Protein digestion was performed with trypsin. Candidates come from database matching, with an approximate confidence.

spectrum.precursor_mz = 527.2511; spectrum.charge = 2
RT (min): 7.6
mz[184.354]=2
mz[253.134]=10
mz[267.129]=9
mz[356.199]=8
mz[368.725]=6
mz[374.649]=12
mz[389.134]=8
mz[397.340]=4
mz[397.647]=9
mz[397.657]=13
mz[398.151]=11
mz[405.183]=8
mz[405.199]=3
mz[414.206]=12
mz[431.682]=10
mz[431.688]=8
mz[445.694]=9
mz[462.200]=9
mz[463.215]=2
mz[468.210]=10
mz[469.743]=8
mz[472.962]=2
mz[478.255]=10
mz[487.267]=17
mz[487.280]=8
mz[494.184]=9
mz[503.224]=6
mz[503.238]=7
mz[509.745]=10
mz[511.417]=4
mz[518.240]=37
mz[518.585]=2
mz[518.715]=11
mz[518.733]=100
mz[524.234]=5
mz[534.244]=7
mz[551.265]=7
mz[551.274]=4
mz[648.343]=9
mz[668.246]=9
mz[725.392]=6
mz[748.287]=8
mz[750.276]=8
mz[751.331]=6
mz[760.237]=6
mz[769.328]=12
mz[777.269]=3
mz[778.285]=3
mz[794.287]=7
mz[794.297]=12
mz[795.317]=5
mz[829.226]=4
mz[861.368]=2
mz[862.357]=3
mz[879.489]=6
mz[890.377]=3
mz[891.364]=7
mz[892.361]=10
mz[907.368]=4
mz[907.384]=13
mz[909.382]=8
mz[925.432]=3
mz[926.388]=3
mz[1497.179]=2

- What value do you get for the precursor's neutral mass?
  Result 1052.488 Da; calc: (m/z − 1.00728) × 2.

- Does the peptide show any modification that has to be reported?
  Modified: yes (phosphorylation on Y5).

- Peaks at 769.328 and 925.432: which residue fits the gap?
  The observed gap, 156.104, agrees with the residue mass of arginine (R), 156.101.

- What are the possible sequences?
  - QREHY(ph)LK (prob. 99%)

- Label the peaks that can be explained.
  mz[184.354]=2 ?
mz[253.134]=10 ?
mz[267.129]=9 b4-H2O^2
mz[356.199]=8 ?
mz[368.725]=6 ?
mz[374.649]=12 ?
mz[389.134]=8 b5-NH3^2
mz[397.340]=4 ?
mz[397.647]=9 ?
mz[397.657]=13 b5^2
mz[398.151]=11 ?
mz[405.183]=8 ?
mz[405.199]=3 ?
mz[414.206]=12 b3
mz[431.682]=10 ?
mz[431.688]=8 ?
mz[445.694]=9 ?
mz[462.200]=9 ?
mz[463.215]=2 y6^2
mz[468.210]=10 ?
mz[469.743]=8 ?
mz[472.962]=2 ?
mz[478.255]=10 prec-H3PO4^2
mz[487.267]=17 ?
mz[487.280]=8 ?
mz[494.184]=9 ?
mz[503.224]=6 y3
mz[503.238]=7 ?
mz[509.745]=10 ?
mz[511.417]=4 ?
mz[518.240]=37 prec-H2O^2
mz[518.585]=2 ?
mz[518.715]=11 ?
mz[518.733]=100 prec-NH3^2
mz[524.234]=5 ?
mz[534.244]=7 b4-NH3
mz[551.265]=7 b4
mz[551.274]=4 ?
mz[648.343]=9 ?
mz[668.246]=9 ?
mz[725.392]=6 ?
mz[748.287]=8 ?
mz[750.276]=8 ?
mz[751.331]=6 y5-H2O
mz[760.237]=6 ?
mz[769.328]=12 y5
mz[777.269]=3 b5-NH3
mz[778.285]=3 ?
mz[794.287]=7 ?
mz[794.297]=12 b5
mz[795.317]=5 ?
mz[829.226]=4 ?
mz[861.368]=2 ?
mz[862.357]=3 ?
mz[879.489]=6 ?
mz[890.377]=3 ?
mz[891.364]=7 ?
mz[892.361]=10 ?
mz[907.368]=4 ?
mz[907.384]=13 b6
mz[909.382]=8 ?
mz[925.432]=3 y6
mz[926.388]=3 ?
mz[1497.179]=2 ?

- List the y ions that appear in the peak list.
  y3, y5 and y6.

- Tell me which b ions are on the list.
  b3, b4, b5 and b6.

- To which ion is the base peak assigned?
  At m/z 518.733: prec-NH3^2, corresponding to the whole peptide after loss of ammonia.

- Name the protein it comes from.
  Cilia- and flagella-associated protein 36 (CFAP36, Q96G28), residues 271 to 277.